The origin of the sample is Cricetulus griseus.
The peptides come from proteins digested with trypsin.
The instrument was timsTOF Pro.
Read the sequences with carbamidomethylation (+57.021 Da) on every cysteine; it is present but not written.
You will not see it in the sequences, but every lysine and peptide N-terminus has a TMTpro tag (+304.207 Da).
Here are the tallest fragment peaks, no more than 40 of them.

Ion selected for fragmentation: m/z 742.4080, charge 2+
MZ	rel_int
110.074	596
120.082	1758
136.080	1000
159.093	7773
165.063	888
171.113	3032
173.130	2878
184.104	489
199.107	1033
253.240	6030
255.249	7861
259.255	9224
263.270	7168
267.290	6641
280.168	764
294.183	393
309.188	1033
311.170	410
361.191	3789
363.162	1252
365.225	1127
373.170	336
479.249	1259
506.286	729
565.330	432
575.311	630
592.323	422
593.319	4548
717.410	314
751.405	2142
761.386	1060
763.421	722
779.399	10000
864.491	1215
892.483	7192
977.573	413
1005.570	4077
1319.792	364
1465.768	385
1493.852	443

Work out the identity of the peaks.
159.09 (immonium W); 479.25 (y_4); 506.29 (b_2); 565.33 (a_3); 575.31 (b_3-H2O); 593.32 (b_3); 751.41 (a_4); 761.39 (b_4-H2O); 779.40 (b_4); 864.49 (a_5); 892.48 (b_5); 977.57 (a_6); 1005.57 (b_6)

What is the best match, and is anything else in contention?
SNSWILPTVY, 0.99